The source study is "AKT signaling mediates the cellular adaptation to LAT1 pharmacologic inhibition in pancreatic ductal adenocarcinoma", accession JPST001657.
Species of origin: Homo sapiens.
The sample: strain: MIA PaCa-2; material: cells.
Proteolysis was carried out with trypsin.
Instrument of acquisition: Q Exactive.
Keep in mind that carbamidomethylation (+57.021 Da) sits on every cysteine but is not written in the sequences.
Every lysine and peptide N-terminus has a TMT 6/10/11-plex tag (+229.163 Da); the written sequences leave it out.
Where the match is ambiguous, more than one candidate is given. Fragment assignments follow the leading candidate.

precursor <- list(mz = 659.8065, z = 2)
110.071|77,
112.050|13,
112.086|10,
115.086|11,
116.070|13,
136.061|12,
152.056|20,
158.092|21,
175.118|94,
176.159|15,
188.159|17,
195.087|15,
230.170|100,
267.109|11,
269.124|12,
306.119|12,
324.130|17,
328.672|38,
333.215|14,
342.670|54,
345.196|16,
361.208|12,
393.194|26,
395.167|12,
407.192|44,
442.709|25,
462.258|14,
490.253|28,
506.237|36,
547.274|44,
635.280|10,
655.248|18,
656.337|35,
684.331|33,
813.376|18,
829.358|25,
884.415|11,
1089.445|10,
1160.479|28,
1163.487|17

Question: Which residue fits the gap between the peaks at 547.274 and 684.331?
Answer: The gap amounts to 137.057; the matching residue is histidine (H) at residue mass 137.059.

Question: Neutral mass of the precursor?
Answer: The expression (m/z − 1.00728) × 2 evaluates to 1317.598 Da.

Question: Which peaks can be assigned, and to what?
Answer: immonium H at 110.071, immonium R-NH3 at 112.086, y1-NH3+ at 158.092, y1+ at 175.118, internal-GH at 195.087, intact tag at 230.170, internal-HE at 267.109, internal-EGH-H2O at 306.119, internal-EGH at 324.130, a1+ at 333.215, b4++ at 342.670, b1+ at 361.208, internal-GHEA at 395.167, b5++ at 407.192, b6++ at 442.709, a2+ at 462.258, b2+ at 490.253, y4+ at 506.237, b3+ at 547.274, y5+ at 635.280, a4+ at 656.337, b4+ at 684.331, b5+ at 813.376, y7+ at 829.358, b6+ at 884.415

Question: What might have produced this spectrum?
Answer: MEGHEAMER
Reliability: near certain, 99%

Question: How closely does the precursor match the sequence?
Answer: The mass error is -1.8 ppm, as the calculated m/z is 659.8077.

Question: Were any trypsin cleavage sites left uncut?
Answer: Count: 0.